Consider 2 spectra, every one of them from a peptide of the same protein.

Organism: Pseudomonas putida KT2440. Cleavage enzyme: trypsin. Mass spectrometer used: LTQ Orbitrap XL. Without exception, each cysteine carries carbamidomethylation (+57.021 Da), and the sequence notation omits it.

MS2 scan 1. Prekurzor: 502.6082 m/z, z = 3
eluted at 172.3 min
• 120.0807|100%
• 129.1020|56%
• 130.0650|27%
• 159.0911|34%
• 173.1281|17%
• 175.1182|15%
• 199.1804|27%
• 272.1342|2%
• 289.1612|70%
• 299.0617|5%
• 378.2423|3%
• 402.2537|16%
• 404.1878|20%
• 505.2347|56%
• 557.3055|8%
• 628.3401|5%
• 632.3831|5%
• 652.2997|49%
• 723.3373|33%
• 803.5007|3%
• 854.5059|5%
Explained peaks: 175.1182 = y1 +R, 289.1612 = y2 +N, 404.1878 = y3 +D, 505.2347 = y4 +T, 652.2997 = y5 +F, 723.3373 = y6 +A, 854.5059 = b7, 272.1342 = y2-NH3, 199.1804 = a2, 557.3055 = internal-KELW, 120.0807 = F immonium, 159.0911 = W immonium
Proposed sequence: LIKELWAFTDNR
Chance of being right: 0.99
Next best: none

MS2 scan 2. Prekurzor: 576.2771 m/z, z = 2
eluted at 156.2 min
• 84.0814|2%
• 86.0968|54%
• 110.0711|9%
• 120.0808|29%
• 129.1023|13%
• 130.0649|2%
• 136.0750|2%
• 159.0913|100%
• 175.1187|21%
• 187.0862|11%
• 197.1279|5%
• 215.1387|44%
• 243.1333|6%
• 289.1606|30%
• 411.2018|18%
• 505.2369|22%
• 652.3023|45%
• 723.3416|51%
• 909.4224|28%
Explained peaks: 175.1187 = y1 +R, 289.1606 = y2 +N, 505.2369 = y4 +TD, 652.3023 = y5 +F, 723.3416 = y6 +A, 909.4224 = y7 +W, 243.1333 = b2 +EL, 411.2018 = b3-H2O, 215.1387 = a2, 86.0968 = L/I immonium, 120.0808 = F immonium, 159.0913 = W immonium
Proposed sequence: ELWAFTDNR
Chance of being right: 0.99
Next best: none

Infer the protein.
Nuclear transport factor 2 family protein (PP_2950, Q88IP9).

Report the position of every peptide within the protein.
LIKELWAFTDNR (76-87), ELWAFTDNR (79-87).

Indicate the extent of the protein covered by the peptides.
They cover 12 of 158 residues (8%).